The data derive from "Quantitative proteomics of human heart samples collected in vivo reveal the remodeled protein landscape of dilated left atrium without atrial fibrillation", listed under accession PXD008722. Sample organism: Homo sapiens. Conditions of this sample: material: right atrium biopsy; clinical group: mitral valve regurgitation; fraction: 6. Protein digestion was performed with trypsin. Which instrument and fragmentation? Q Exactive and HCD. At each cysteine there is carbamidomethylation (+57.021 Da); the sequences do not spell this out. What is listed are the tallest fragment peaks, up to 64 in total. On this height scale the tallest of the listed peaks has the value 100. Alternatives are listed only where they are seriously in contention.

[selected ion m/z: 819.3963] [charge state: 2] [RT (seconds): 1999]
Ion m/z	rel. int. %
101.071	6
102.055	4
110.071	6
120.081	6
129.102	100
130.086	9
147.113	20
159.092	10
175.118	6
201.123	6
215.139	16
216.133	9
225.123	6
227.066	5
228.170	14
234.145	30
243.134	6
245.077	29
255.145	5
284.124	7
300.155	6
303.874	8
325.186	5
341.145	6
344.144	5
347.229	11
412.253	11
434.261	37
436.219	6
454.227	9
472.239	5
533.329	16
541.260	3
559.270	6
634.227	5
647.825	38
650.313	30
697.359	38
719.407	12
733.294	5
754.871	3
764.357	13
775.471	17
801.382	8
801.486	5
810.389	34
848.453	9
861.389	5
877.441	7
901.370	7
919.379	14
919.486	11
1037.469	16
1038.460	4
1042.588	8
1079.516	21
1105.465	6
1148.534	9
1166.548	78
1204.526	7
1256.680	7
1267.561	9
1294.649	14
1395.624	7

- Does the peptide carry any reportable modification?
  No.

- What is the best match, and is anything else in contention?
  EDVKSCAEWVSLSK 0.99

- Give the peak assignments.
  102.06: a1, 129.10: y1-H2O, 130.09: y1-NH3, 147.11: y1, 159.09: Imm-W, 201.12: int SL, 216.13: y2-H2O, 227.07: b2-H2O, 228.17: int VK, 234.15: y2, 245.08: b2, 344.14: b3, 347.23: y3, 434.26: y4, 454.23: b4-H2O, 472.24: b4, 533.33: y5, 541.26: b5-H2O, 559.27: b5, 647.83: y11^2, 697.36: y12^2, 719.41: y6, 754.87: y13^2, 810.39: prec-H2O^2, 848.45: y7, 901.37: b8-H2O, 919.38: b8, 919.49: y8, 1079.52: y9, 1105.47: b9, 1148.53: y10-H2O, 1166.55: y10, 1204.53: b10, 1294.65: y11
Likely co-fragmented peptide: ELGATECINPQDYK (2+, m/z 819.38): 243.13: b2, 300.16: b3, 650.31: y5, 764.36: y6, 877.44: y7, 1037.47: y8, 1267.56: y10, 1395.62: y12